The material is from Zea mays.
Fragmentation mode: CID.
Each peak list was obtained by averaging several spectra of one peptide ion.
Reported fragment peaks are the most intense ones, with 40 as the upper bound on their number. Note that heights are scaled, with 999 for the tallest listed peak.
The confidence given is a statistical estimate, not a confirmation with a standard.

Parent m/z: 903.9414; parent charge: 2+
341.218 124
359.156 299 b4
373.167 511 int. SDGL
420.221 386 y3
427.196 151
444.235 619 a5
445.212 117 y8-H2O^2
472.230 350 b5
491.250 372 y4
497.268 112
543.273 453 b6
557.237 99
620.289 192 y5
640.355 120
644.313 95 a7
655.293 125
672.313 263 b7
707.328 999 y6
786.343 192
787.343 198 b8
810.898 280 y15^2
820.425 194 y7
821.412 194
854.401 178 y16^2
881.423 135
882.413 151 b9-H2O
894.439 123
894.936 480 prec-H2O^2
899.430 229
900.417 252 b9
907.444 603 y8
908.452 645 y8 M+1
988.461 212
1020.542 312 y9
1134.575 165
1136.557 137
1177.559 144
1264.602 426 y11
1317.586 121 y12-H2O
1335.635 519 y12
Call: VSDGLAEN(deam)LSLSEAWSK 99%
Calculated monoisotopic mass: 1805.8683 Da | Share of listed intensity explained: 80% | Bonds covered: 13 of 16